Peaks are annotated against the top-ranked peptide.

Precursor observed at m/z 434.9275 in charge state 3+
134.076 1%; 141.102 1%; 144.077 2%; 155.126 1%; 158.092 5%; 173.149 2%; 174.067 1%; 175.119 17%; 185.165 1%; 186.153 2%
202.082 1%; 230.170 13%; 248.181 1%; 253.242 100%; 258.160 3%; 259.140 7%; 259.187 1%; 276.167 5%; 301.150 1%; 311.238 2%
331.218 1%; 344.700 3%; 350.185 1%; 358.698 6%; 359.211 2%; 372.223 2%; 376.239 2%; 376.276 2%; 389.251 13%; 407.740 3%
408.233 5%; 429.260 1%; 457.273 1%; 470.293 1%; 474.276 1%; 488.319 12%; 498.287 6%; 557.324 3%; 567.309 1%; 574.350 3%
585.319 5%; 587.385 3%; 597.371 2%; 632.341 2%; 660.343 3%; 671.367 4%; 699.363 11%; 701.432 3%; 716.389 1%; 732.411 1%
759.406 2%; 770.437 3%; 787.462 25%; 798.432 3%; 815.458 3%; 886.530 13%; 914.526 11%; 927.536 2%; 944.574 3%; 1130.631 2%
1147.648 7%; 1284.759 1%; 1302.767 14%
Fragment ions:
y1 +R: 175.12
y2 +T: 276.17
y3 +I: 389.25
y4 +V: 488.32
y5 +V: 587.39
y6 +N: 701.43
b1 +(+229.16)-E: 359.21
b2²⁺ +R: 258.16
b4 +SN: 716.39
b4²⁺: 358.70
b5 +V: 815.46
b5²⁺: 408.23
b6 +V: 914.53
y1-NH3: 158.09
y2-NH3: 259.14
y3-NH3: 372.22
y8-NH3: 927.54
b2-NH3: 498.29
b3-NH3: 585.32
b4-NH3: 699.36
b4-NH3²⁺: 350.19
b5-NH3: 798.43
a1: 331.22
a3: 574.35
a5: 787.46
a6: 886.53
precursor: 1302.77
int. SNV: 301.15
intact tag: 230.17
Candidate: (+229.16)-ERSNVVITR (prob. 99%)
Formula: C52[13C]4H100N17[15N]O17
Monoisotopic mass: 1301.7618 Da
Share of listed intensity explained: 54%
Bond coverage: 8 of 8
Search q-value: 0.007
Protein: Kinectin (KTN1, Q86UP2)
Taxon: Homo sapiens
Precursor neutral mass: 1301.761 Da
Residues whose order the peaks leave open: none

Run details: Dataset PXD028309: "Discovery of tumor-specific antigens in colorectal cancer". Source species: Homo sapiens. Experimental condition: material: colon tissue (tumor and matched normal adjacent tissue); clinical group: colorectal cancer patient; extract: MHC class I immunoprecipitation (W6/32); tmt channels: normal adjacent tissue (126) and tumor (127N). The protease used was trypsin. Spectrometer: Orbitrap Exploris 480.